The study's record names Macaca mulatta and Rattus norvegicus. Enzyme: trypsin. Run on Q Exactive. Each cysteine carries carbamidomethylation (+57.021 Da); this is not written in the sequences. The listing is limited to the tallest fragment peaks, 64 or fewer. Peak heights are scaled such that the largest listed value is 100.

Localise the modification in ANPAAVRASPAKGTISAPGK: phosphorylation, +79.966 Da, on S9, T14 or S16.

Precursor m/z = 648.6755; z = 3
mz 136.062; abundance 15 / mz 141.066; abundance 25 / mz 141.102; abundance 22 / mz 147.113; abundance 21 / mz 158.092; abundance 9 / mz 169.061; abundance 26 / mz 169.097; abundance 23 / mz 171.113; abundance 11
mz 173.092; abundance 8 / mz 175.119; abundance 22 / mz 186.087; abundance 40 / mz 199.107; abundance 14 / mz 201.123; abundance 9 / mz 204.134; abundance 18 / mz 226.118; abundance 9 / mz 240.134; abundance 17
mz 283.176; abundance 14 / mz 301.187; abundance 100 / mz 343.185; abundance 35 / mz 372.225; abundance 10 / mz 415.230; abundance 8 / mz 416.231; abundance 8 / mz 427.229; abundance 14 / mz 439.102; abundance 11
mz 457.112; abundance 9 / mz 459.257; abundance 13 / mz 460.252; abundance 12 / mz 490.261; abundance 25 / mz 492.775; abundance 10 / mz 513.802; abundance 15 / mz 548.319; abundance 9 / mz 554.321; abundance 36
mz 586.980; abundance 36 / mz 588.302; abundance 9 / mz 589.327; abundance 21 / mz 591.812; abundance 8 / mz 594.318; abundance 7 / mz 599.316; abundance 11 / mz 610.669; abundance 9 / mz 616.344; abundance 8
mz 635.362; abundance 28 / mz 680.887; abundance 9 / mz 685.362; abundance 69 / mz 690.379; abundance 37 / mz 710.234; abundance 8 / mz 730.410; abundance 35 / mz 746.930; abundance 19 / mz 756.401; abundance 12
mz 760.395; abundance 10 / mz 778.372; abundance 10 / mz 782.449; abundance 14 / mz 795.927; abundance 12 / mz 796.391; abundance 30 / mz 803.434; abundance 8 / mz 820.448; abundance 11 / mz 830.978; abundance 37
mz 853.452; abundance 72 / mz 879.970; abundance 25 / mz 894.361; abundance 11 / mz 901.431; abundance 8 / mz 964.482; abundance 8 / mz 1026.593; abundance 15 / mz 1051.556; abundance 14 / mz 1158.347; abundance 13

The fragment evidence, y11 2+ at 513.802, y8 at 730.410 and y11 at 1026.593, agrees with S9 but not with T14. y11 2+ at 513.802, y8 at 730.410 and y11 at 1026.593 will fit S9 but will not fit S16. The location is S9: ANPAAVRAS[Phospho]PAKGTISAPGK.

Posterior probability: 0.99
Interpreted peaks:
ion	m/z
y1	147.113
a2	158.092
b2-NH3	169.061
b2	186.087
y2	204.134
APG internal	226.118
PAA internal	240.134
y3-H2O	283.176
y3	301.187
y4	372.225
y5	459.257
y11 2+	513.802
y18 3+	586.980
y8	730.410
y16-H3PO4 2+	746.930
y17-H3PO4 2+	782.449
y16 2+	795.927
b9-H3PO4	820.448
y18-H3PO4 2+	830.978
y18 2+	879.970
y11	1026.593